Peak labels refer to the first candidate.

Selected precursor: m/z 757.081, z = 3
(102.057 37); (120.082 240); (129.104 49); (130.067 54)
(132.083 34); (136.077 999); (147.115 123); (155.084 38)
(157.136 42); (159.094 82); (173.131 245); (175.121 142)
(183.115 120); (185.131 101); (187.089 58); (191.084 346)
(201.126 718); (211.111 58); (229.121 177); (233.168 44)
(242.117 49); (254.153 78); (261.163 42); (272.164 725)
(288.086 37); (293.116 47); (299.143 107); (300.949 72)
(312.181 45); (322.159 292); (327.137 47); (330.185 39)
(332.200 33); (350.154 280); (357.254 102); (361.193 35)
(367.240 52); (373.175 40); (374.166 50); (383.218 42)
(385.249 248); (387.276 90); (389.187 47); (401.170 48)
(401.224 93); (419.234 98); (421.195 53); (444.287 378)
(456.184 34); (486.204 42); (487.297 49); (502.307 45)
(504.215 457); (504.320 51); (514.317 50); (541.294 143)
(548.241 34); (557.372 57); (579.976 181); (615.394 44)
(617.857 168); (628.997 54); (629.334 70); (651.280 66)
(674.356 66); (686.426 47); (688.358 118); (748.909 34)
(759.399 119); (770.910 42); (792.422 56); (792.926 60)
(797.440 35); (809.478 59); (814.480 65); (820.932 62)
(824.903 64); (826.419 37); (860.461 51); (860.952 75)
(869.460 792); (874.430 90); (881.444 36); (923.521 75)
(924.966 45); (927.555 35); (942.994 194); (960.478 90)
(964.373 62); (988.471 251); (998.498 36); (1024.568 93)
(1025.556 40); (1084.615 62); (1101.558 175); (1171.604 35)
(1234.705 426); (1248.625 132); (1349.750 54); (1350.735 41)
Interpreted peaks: 175.121 [y1] | 387.276 [y3] | 502.307 [y4] | 615.394 [y5] | 809.478 [y7] | 923.521 [y8] | 1024.568 [y9] | 1234.705 [y11] | 617.857 [y11++] | 748.909 [y13++] | 792.422 [y14++] | 820.932 [y15++] | 869.460 [y16++] | 942.994 [y17++] | 201.126 [b2] | 272.164 [b3] | 385.249 [b4] | 860.461 [y16-H2O++] | 860.952 [y16-NH3++] | 183.115 [b2-H2O] | 254.153 [b3-H2O] | 367.240 [b4-H2O] | 173.131 [a2] | 357.254 [a4] | 242.117 [int. PGS] | 332.200 [int. ALF] | 389.187 [int. FPGS] | 504.215 [int. PGSFD] | 120.082 [Imm-F] | 792.926 [y14++ isotope]
Leading candidate: SIALFPGSFDPLTNGHLDVIR
Certainty: confident, 99%
Next best: n/a
Modified residues: none
Elemental formula: C104H161N27O30
Explained intensity: 45%
Bonds covered: 15 of 20
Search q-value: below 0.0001
Protein match: Phosphopantetheine adenylyltransferase (coaD, A0AB35FZV9)
Protein positions: 2-22
Species: Leuconostoc gelidum
Neutral mass: 2268.221 Da
Residues whose order the peaks leave open: S1-I2, F9-D10, P11-L12, G15-H16, V19-I20

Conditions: Recorded for this sample: material: bacterial cells; medium: meat simulation medium; time: exponential growth phase. Proteins were proteolysed with trypsin. Setup: Q Exactive HF-X, HCD.